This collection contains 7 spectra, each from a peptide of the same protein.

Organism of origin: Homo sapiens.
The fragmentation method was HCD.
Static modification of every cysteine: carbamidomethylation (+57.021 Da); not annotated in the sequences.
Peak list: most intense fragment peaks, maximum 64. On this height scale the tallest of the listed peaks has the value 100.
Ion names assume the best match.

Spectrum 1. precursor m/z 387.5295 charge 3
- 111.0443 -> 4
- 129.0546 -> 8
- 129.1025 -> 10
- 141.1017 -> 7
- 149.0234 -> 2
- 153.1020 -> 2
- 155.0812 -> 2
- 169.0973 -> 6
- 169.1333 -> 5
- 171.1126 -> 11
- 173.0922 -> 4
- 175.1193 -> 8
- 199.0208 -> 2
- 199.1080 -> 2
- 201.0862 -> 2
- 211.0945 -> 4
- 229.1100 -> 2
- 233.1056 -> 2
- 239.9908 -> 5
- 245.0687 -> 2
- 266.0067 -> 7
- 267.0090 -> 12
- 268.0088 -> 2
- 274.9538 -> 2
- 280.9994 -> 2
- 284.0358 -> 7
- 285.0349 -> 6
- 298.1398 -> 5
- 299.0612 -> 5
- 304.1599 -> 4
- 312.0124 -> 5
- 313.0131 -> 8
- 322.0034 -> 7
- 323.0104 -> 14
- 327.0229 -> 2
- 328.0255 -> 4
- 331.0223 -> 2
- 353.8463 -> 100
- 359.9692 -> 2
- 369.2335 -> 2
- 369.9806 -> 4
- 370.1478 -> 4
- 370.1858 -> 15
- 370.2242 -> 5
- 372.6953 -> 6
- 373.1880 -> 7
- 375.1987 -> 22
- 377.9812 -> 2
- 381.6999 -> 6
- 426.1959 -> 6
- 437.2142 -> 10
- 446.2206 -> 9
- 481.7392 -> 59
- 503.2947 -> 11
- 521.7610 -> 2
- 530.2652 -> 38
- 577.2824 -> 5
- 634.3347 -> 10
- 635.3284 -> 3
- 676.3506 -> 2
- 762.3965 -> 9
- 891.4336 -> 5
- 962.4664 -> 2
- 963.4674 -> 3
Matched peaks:
175.1193 → y1
304.1599 → y2
375.1987 → y3
503.2947 → y4
634.3347 → y5
762.3965 → y6
381.6999 → y6 2+
891.4336 → y7
446.2206 → y7 2+
962.4664 → y8
481.7392 → y8 2+
530.2652 → y9 2+
353.8463 → y9 3+
199.1080 → b2
372.6953 → y6-H2O 2+
373.1880 → y6-NH3 2+
437.2142 → y7-H2O 2+
171.1126 → a2
141.1017 → int(PA-CO)
169.0973 → int(PA)
173.0922 → int(AE-CO)
201.0862 → int(AE)
298.1398 → int(PAE)
426.1959 → int(PAEQ)
Peptide call: TPAEQMKAER (prob. 0.99)

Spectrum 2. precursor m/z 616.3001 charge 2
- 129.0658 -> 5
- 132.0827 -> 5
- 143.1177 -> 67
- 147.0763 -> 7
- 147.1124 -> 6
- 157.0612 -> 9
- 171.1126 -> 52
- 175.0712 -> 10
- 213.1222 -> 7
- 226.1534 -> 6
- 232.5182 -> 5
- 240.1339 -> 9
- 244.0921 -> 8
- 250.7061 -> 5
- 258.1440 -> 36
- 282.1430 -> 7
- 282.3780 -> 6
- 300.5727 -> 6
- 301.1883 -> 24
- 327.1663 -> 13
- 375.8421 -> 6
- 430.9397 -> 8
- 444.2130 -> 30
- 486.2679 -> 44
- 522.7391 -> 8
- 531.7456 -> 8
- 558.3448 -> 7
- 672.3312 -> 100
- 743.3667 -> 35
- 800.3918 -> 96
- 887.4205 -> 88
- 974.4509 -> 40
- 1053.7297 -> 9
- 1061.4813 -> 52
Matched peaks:
147.1124 → y1
301.1883 → y3
486.2679 → y5
672.3312 → y7
743.3667 → y8
800.3918 → y9
887.4205 → y10
444.2130 → y10 2+
974.4509 → y11
1061.4813 → y12
171.1126 → b2
258.1440 → b3
226.1534 → y2-H2O
240.1339 → b3-H2O
327.1663 → b4-H2O
143.1177 → a2
129.0658 → int(GA)
147.0763 → int(SS-CO)
157.0612 → int(SS-H2O)
175.0712 → int(SS)
244.0921 → int(GEG)
Peptide call: GLSSSGAGEGQGPK (prob. 0.99)

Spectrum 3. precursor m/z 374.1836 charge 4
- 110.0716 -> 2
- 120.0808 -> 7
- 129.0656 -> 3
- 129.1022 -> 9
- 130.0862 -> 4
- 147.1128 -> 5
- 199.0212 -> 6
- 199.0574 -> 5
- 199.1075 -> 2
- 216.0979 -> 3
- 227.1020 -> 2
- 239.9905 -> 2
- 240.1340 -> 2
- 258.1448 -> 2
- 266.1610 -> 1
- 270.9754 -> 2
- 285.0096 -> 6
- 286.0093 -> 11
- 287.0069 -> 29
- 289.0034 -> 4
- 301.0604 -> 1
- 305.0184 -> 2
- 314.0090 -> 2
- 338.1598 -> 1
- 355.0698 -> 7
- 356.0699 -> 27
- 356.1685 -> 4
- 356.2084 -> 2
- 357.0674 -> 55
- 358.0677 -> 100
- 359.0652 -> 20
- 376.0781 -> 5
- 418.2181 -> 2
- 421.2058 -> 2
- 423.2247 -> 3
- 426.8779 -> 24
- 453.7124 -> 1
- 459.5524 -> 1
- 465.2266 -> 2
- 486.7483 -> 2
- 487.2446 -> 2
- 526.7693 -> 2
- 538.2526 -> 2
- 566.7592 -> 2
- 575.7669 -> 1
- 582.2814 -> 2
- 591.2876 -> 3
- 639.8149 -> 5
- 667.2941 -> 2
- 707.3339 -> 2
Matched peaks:
147.1128 → y1
423.2247 → y3
538.2526 → y4
667.2941 → y5
526.7693 → y8 2+
591.2876 → y9 2+
639.8149 → y10 2+
426.8779 → y10 3+
216.0979 → b2
129.1022 → y1-H2O
130.0862 → y1-NH3
258.1448 → y2-H2O
453.7124 → y7-H2O 2+
582.2814 → y9-H2O 2+
120.0808 → Imm-F
Peptide call: TNPEKEKEDFEK (prob. 0.99)

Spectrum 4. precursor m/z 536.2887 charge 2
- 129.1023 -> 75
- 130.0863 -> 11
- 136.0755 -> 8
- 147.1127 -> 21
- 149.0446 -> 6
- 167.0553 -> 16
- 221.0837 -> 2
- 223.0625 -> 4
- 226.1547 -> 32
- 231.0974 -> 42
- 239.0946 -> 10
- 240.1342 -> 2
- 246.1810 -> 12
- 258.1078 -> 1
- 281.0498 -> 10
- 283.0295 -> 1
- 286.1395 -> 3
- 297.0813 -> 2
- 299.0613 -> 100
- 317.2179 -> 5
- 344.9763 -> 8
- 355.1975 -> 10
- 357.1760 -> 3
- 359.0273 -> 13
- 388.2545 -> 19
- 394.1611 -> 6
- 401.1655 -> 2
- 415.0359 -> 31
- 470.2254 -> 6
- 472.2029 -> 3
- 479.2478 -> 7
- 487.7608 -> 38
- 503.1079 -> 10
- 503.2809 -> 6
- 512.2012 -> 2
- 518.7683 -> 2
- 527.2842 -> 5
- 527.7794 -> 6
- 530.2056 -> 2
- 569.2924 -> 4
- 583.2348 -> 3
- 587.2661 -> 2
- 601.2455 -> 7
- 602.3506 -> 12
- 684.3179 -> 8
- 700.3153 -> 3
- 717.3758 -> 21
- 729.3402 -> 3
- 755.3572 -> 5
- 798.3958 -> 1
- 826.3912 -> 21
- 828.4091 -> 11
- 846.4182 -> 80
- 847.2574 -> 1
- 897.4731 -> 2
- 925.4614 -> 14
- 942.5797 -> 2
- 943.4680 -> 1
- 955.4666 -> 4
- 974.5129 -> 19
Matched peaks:
147.1127 → y1
246.1810 → y2
317.2179 → y3
388.2545 → y4
503.2809 → y5
602.3506 → y6
717.3758 → y7
846.4182 → y8
974.5129 → y9
487.7608 → y9 2+
226.1547 → b2
355.1975 → b3
470.2254 → b4
569.2924 → b5
684.3179 → b6
755.3572 → b7
826.3912 → b8
925.4614 → b9
129.1023 → y1-H2O
130.0863 → y1-NH3
828.4091 → y8-H2O
479.2478 → y9-NH3 2+
798.3958 → a8
527.2842 → parent-H2O 2+
527.7794 → parent-NH3 2+
258.1078 → int(DAA)
286.1395 → int(VDA)
357.1760 → int(VDAA)
401.1655 → int(DVDA)
Peptide call: PKEDVDAAVK (prob. 0.99)

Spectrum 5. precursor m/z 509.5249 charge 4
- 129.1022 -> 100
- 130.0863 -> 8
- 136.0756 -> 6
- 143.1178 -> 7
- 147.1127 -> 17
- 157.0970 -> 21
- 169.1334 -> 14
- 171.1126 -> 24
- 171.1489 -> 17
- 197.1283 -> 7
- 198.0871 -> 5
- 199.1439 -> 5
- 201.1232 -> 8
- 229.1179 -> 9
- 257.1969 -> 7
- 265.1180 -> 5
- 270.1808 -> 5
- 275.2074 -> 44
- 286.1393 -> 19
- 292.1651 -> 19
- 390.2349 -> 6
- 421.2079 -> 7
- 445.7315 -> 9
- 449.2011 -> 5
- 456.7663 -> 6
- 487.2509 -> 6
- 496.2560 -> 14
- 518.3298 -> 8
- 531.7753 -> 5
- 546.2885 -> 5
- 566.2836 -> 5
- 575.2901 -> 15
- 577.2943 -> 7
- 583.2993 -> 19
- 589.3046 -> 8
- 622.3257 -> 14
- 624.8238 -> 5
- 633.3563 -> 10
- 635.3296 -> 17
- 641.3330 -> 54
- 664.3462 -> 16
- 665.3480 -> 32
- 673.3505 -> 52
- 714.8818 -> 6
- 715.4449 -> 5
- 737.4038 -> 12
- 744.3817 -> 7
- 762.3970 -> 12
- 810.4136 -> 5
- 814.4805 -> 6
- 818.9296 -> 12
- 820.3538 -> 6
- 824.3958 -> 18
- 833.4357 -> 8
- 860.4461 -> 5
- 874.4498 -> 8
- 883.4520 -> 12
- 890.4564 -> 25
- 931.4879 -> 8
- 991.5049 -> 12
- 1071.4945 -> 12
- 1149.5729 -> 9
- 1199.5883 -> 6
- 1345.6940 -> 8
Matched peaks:
147.1127 → y1
275.2074 → y2
390.2349 → y3
518.3298 → y4
633.3563 → y5
762.3970 → y6
833.4357 → y7
890.4564 → y8
445.7315 → y8 2+
991.5049 → y9
496.2560 → y9 2+
531.7753 → y10 2+
1149.5729 → y11
575.2901 → y11 2+
624.8238 → y12 2+
1345.6940 → y13
673.3505 → y13 2+
737.4038 → y14 2+
818.9296 → y15 2+
546.2885 → y15 3+
883.4520 → y16 2+
589.3046 → y16 3+
622.3257 → y17 3+
641.3330 → y18 3+
171.1126 → b2
270.1808 → b3
129.1022 → y1-H2O
130.0863 → y1-NH3
257.1969 → y2-H2O
744.3817 → y6-H2O
487.2509 → y9-H2O 2+
566.2836 → y11-H2O 2+
664.3462 → y13-H2O 2+
810.4136 → y15-NH3 2+
874.4498 → y16-H2O 2+
143.1178 → a2
157.0970 → int(GV)
169.1334 → int(PV-CO)
197.1283 → int(PV)
201.1232 → int(VE-CO)
229.1179 → int(VE)
286.1393 → int(GVE)
292.1651 → int(YK)
421.2079 → int(EYK)
449.2011 → int(GVEY)
136.0756 → Imm-Y
Peptide call: IGVEYKPVSATGAEDKDKK (prob. 0.99)

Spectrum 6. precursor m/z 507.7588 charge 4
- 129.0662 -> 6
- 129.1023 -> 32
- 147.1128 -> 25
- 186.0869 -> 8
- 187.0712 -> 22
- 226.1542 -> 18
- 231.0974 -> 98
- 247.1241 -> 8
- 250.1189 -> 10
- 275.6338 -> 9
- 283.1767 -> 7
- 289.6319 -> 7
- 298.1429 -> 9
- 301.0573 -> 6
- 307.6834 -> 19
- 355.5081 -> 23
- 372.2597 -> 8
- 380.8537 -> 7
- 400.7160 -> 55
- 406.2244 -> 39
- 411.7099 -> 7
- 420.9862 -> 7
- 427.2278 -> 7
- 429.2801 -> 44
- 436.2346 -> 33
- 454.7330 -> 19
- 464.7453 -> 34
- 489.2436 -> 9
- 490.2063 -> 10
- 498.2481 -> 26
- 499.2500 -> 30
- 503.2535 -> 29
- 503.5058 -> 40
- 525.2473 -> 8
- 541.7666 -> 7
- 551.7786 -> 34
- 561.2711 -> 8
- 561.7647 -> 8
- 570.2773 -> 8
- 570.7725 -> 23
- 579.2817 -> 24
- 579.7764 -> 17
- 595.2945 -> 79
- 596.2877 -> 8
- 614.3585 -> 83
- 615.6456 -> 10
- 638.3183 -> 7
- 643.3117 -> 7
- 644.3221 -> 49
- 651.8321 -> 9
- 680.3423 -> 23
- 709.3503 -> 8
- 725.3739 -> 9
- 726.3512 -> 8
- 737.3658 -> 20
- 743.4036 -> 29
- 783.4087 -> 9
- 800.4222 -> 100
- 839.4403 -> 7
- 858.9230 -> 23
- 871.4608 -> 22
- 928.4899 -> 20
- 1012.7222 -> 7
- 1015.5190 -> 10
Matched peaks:
147.1128 → y1
372.2597 → y3
429.2801 → y4
614.3585 → y6
307.6834 → y6 2+
743.4036 → y7
800.4222 → y8
400.7160 → y8 2+
871.4608 → y9
436.2346 → y9 2+
928.4899 → y10
464.7453 → y10 2+
1015.5190 → y11
551.7786 → y12 2+
595.2945 → y13 2+
651.8321 → y14 2+
680.3423 → y15 2+
737.3658 → y17 2+
644.3221 → y21 3+
427.2278 → b4
726.3512 → b8
839.4403 → b9
579.2817 → b13 2+
643.3117 → b15 2+
129.1023 → y1-H2O
783.4087 → y8-NH3
499.2500 → y11-H2O 2+
298.1429 → b6-NH3 2+
411.7099 → b9-NH3 2+
454.7330 → b10-H2O 2+
498.2481 → b11-H2O 2+
541.7666 → b12-H2O 2+
570.2773 → b13-H2O 2+
570.7725 → b13-NH3 2+
503.2535 → parent-H2O 4+
503.5058 → parent-NH3 4+
129.0662 → int(GA)
186.0869 → int(QG)
187.0712 → int(GE)
226.1542 → int(PK)
283.1767 → int(GPK)
Peptide call: PSKNQGGGLSSSGAGEGQGPKK (prob. 0.99)

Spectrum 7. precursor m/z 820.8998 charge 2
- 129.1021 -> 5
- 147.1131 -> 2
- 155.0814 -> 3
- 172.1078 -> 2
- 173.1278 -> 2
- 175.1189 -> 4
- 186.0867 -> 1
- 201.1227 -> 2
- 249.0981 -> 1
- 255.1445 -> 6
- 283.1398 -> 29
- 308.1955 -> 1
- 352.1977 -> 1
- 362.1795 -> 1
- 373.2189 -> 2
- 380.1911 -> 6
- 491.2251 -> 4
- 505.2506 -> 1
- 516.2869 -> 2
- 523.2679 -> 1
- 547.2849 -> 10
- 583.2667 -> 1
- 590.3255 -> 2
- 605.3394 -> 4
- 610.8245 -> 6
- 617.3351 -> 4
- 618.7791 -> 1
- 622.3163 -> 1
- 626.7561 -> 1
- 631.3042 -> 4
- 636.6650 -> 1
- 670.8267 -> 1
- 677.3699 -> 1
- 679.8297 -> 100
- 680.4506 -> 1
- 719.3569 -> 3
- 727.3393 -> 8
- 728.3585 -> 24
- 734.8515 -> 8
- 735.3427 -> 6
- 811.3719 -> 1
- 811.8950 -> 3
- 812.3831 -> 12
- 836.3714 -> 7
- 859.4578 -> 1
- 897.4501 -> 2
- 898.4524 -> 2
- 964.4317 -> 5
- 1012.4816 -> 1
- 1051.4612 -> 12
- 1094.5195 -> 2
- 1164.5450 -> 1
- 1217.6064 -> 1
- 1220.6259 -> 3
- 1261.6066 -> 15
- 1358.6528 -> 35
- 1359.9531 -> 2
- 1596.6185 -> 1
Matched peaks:
175.1189 → y1
373.2189 → y3
547.2849 → y5
836.3714 → y8
964.4317 → y9
1051.4612 → y10
1164.5450 → y11
1261.6066 → y12
631.3042 → y12 2+
1358.6528 → y13
679.8297 → y13 2+
155.0814 → b2
283.1398 → b3
380.1911 → b4
590.3255 → b6
677.3699 → b7
1094.5195 → b11
670.8267 → y13-H2O 2+
734.8515 → y14-H2O 2+
735.3427 → y14-NH3 2+
362.1795 → b4-H2O
255.1445 → a3
352.1977 → a4
811.8950 → parent-H2O 2+
812.3831 → parent-NH3 2+
173.1278 → int(LS-CO)
186.0867 → int(GQ)
201.1227 → int(LS)
308.1955 → int(PPL)
Peptide call: PGQPPLSQSSDSSPTR (prob. 0.99)

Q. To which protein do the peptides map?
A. Bifunctional glutamate/proline--tRNA ligase (EPRS1, P07814).